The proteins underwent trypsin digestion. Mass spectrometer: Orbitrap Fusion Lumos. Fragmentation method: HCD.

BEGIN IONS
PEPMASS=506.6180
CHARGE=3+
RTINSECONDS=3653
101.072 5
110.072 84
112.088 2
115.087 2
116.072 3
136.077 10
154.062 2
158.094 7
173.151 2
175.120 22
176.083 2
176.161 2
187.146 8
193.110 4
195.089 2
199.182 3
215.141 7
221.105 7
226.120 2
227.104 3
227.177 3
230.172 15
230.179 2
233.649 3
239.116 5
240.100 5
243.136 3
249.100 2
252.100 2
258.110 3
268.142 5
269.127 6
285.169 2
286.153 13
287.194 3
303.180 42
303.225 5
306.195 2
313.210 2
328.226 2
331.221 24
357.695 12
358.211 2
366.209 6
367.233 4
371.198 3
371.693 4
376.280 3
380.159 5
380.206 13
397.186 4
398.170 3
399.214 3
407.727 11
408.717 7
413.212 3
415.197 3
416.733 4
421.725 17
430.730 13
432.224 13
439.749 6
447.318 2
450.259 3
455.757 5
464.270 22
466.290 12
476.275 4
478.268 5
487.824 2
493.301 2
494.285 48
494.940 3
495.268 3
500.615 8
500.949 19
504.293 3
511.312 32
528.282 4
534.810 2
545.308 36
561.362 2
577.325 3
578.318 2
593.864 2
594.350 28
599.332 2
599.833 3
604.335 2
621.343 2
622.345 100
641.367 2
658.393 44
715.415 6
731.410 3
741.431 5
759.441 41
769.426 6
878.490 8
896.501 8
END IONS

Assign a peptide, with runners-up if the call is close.
[TMT6plex]-TYQHTLLEQR, probability 0.99

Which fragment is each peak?
101.072 (Imm-Q), 110.072 (Imm-H), 112.088 (Imm-R-NH3), 136.077 (Imm-Y), 158.094 (y1-NH3), 175.120 (y1), 187.146 (int TL-CO), 199.182 (int LL-CO), 215.141 (int TL), 221.105 (int HT-H2O), 227.177 (int LL), 230.172 (cleaved tag), 239.116 (int HT), 240.100 (int EQ-H2O), 243.136 (int LE), 258.110 (int EQ), 285.169 (y2-H2O), 286.153 (y2-NH3), 303.180 (y2), 303.225 (a1), 328.226 (int TLL), 331.221 (b1), 371.198 (b4-H2O²⁺), 371.693 (b4-NH3²⁺), 380.206 (b4²⁺), 415.197 (y3-NH3), 421.725 (b5-H2O²⁺), 430.730 (b5²⁺), 432.224 (y3), 439.749 (y7-H2O²⁺), 466.290 (a2), 476.275 (b2-H2O), 478.268 (b6-H2O²⁺), 494.285 (b2), 500.615 (p-H2O³⁺), 528.282 (y4-NH3), 534.810 (b7-H2O²⁺), 545.308 (y4), 594.350 (a3), 599.332 (b8-H2O²⁺), 599.833 (b8-H2O²⁺ M+1), 604.335 (b3-H2O), 622.345 (b3), 641.367 (y5-NH3), 658.393 (y5), 741.431 (y6-H2O), 759.441 (y6), 878.490 (y7-H2O), 896.501 (y7)

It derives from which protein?
DNA mismatch repair protein MutS (mutS, B8FWE9), residues 191 to 200.